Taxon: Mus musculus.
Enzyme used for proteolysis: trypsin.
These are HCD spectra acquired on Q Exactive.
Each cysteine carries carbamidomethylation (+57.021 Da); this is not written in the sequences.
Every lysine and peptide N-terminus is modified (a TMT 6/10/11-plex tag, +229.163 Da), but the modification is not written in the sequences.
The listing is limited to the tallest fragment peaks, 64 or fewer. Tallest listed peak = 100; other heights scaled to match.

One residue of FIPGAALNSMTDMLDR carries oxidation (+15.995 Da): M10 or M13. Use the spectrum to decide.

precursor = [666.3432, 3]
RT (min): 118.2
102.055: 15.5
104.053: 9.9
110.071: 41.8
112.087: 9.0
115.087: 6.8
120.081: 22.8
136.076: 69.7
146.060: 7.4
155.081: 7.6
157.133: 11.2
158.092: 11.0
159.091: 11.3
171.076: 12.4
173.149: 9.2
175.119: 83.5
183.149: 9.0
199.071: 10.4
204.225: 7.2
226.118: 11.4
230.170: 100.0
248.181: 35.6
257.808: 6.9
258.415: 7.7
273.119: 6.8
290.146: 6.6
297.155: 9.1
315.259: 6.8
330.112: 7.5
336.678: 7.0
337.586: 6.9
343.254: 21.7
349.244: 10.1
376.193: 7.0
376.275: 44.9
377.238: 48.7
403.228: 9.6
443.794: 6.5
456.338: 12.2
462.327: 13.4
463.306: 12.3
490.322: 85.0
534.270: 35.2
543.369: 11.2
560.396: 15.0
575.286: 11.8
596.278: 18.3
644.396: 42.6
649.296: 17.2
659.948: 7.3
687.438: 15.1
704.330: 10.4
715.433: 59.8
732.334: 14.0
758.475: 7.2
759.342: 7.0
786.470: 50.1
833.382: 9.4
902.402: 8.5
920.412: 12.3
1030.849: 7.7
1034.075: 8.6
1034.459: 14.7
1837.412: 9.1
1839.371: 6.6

The modification is placed on M10, which gives FIPGAALNSM[+15.9949]TDMLDR. Localization to M10 is in line with y4 at 534.270 and y5 at 649.296; localization to M13 is not.

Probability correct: 0.90
Ion assignments:
* 230.170 = tag ion
* 490.322 = b2
* 175.119 = y1
* 715.433 = b5
* 786.470 = b6
* 377.238 = b1
* 644.396 = b4
* 534.270 = y4
* 120.081 = imm F
* 649.296 = y5
* 687.438 = a5
* 1034.459 = y9-CH4SO
* 732.334 = y6-H2O
* 462.327 = a2
* 920.412 = y8-CH4SO
* 226.118 = int(PGA)
* 158.092 = y1-NH3
* 349.244 = a1
* 104.053 = imm M
* 403.228 = y3
* 833.382 = y7-CH4SO
* 297.155 = int(PGAA)
* 112.087 = imm R-NH3
* 155.081 = int(PG)
* 758.475 = a6
* 273.119 = y2-NH3
* 290.146 = y2